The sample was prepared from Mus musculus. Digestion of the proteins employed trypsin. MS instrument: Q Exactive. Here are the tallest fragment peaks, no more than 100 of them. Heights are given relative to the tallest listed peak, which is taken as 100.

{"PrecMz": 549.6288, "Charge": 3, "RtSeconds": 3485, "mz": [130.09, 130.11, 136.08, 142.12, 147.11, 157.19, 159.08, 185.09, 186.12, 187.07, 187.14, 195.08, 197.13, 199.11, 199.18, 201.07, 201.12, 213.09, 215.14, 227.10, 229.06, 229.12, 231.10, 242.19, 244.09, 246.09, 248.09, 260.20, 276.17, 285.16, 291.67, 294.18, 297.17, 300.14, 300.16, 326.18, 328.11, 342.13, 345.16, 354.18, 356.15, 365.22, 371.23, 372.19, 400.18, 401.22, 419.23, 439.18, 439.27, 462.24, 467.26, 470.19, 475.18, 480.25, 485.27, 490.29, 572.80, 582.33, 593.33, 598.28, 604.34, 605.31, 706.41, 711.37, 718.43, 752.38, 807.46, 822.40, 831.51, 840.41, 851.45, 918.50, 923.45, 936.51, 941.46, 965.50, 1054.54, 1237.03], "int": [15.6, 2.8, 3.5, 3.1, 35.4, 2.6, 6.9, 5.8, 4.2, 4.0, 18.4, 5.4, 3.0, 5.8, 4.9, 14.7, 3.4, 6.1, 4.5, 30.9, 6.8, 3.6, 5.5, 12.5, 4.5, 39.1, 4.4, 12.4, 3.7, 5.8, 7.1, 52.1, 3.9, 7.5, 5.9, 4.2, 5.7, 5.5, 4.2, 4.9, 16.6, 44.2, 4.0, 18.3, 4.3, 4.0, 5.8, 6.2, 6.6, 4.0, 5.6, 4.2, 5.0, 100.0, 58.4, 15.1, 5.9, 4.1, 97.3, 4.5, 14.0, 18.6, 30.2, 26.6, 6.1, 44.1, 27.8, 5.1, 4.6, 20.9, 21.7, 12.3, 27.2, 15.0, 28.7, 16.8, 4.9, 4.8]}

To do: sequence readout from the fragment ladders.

Taking the precursor at m/z 549.6288 with its charge of 3+, we get a neutral mass of 1645.865 Da.

From a start of water plus a proton (19.018), the y ions read from the C-terminal end:
y1 147.11: +128.09 = K
y2 294.18: +147.07 = F
y3 365.22: +71.04 = A
y4 480.25: +115.03 = possibly D
y5 593.33: +113.08 = L/I
y6 706.41: +113.08 = L/I
y7 807.46: +101.05 = T
y8 936.51: +129.05 = E
Interval from the last y ion to the full peptide (MH+): 710.36 = an unread stretch

From the N-terminus, the b series, with one proton (1.007) as its origin:
b2 242.19: +241.18 = possibly K + L/I
b 485.27: +243.08 = possibly D + Q, or E + N
b 582.33: +97.06 = P
b 711.37: +129.04 = E
b 840.41: +129.04 = E
b 941.46: +101.05 = T
b 1054.54: +113.08 = L/I

These steps get as far as [241.18][243.08]PEETLL[115.03]AFK, leaving the gaps open. Mass does not tell L from I, so L stands for either.

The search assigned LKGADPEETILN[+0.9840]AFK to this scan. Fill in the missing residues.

241.18 Da is LK, whose residues add up to 241.179.
243.08 Da is GAD, whose residues add up to 243.086.
115.03 Da is N[+0.9840], whose residues add up to 115.027.
Peptide mass: 1645.856 Da (calculated).

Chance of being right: 99%
Fragment assignments: 130.09 is y1-NH3 | 147.11 is y1 | 159.08 is internal-AD-CO | 185.09 is internal-DP-CO | 186.12 is internal-KG | 187.07 is internal-AD | 187.14 is internal-TI-CO | 197.13 is internal-TI-H2O | 199.11 is internal-PE-CO | 201.12 is internal-LN[+0.9840]-CO | 213.09 is internal-DP | 215.14 is internal-TI | 227.10 is internal-PE | 229.12 is internal-LN[+0.9840] | 231.10 is internal-ET | 242.19 is b2 | 244.09 is internal-GAD | 276.17 is y2-H2O | 291.67 is b6^2 | 294.18 is y2 | 297.17 is y5^2 | 300.16 is internal-LN[+0.9840]A | 342.13 is internal-DPE | 356.15 is internal-PEE | 365.22 is y3 | 372.19 is internal-KGAD | 462.24 is y4-H2O | 467.26 is b5-H2O | 480.25 is y4 | 485.27 is b5 | 572.80 is y10-H2O^2 | 582.33 is b6 | 593.33 is y5 | 706.41 is y6 | 711.37 is b7 | 807.46 is y7 | 822.40 is b8-H2O | 840.41 is b8 | 918.50 is y8-H2O | 923.45 is b9-H2O | 936.51 is y8 | 941.46 is b9 | 1054.54 is b10